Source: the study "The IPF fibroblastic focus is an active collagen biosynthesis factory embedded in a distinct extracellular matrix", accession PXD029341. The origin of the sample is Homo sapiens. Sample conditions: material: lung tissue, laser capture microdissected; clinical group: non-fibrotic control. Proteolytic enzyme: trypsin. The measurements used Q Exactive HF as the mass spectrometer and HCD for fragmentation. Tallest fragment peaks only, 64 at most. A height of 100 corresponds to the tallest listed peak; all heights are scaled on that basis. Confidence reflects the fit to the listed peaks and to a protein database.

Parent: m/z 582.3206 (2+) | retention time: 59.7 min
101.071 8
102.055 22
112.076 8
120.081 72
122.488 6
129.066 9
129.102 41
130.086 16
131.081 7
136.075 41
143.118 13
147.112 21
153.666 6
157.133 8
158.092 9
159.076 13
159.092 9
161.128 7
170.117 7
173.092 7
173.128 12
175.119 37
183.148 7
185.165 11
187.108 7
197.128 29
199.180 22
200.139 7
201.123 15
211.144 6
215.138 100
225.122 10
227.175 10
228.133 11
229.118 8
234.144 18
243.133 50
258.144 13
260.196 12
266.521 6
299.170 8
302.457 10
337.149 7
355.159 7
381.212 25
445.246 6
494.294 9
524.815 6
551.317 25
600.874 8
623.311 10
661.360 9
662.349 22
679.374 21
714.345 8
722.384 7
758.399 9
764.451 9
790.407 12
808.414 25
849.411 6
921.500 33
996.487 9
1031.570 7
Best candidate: EILEQGLFSK
Match confidence: 99%
Mods: none | Calculated monoisotopic mass: 1162.6234 Da | Precursor error: +2.8 ppm | Share of listed intensity explained: 57% | Organism: Homo sapiens
Explained peaks: a2 215.138 | immonium F 120.081 | b2 243.133 | y1-H2O 129.102 | y8 921.500 | y3 381.212 | y5 551.317 | y7 808.414 | int(IL-CO) 199.180 | a1 102.055 | y6-NH3 662.349 | y1 147.112 | y6 679.374 | y2 234.144 | y1-NH3 130.086 | y7-H2O 790.407 | b2-H2O 225.122 | int(IL) 227.175 | y4 494.294 | y6-H2O 661.360 | int(QGL) 299.170 | immonium Q 101.071